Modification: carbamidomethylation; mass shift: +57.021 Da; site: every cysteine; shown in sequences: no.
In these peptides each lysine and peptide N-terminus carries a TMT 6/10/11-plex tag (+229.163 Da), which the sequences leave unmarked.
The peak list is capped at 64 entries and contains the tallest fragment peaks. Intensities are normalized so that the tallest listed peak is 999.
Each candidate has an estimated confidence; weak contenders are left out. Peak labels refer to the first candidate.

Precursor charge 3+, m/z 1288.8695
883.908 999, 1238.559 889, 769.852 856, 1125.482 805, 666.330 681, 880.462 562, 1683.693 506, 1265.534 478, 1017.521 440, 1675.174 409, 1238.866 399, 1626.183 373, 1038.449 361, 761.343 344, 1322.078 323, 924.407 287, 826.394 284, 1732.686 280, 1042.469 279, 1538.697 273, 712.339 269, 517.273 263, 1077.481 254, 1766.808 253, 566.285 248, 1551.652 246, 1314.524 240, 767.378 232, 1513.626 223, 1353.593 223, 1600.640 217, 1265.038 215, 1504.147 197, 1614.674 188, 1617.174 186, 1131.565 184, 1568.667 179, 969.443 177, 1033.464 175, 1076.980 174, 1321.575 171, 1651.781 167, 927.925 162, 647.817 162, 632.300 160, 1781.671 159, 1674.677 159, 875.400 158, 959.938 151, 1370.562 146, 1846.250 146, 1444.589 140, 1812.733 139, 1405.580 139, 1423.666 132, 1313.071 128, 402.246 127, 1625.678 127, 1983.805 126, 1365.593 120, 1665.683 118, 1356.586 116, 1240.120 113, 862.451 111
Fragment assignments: y3+ +LNR 402.246, y4+ +D 517.273, y5+ +D 632.300, y6+ +E 761.343, y7+ +Y 924.407, y8+ +N 1038.449, y9+ +S 1125.482, y10+ +L 1238.559, y11+ +D 1353.593, y12+ +C 1513.626, y13+ +T 1614.674, y14+ +S(ph) 1781.671, b4+ 666.330, b5+ +T 767.378, b6+ +L 880.462, b7+ +H 1017.521, b8+ +N 1131.565, b8++ 566.285, b9++ +Y 647.817, b10+ +E 1423.666, b10++ 712.339, b11+ +D 1538.697, b11++ 769.852, b12+ +I 1651.781, b12++ 826.394, b13+ +D 1766.808, b13++ 883.908, b16++ +STE 1042.469, b21++ 1370.562, b26++ 1674.677, y14-H3PO4+ 1683.693, y15-H3PO4+ 1812.733, b6-H2O+ 862.451, b13-NH3++ 875.400, b15-NH3++ 969.443, b16-H2O++ 1033.464, b17-H3PO4++ 1076.980, b20-H3PO4++ 1265.038, b21-H3PO4++ 1321.575, b26-H3PO4++ 1625.678, b17-H3PO4++ 13C 1077.481, b20-H3PO4++ 13C 1265.534, b21-H3PO4++ 13C 1322.078, b26-H3PO4++ 13C 1626.183, b26++ 13C 1675.174
Call: FSSDTLHNYEDIDSTES(ph)TCDLSNYEDDLNR - 95%
Theoretical neutral mass: 3863.5832 Da; Precursor mass error: +0.9 ppm; Share of listed intensity explained: 81%; Cleavages seen: 22 of 29; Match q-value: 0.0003; Protein match: Clathrin heavy chain (PF3D7_1219100, Q8I5L6); Species: Plasmodium falciparum; Residues the ladder does not order: F1-D4, S14-E16, L28-R30

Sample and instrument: The biological source of the sample is Plasmodium falciparum 3D7. The proteins were cleaved with trypsin. The fragmentation method was CID, and the measurements were made on Orbitrap Eclipse.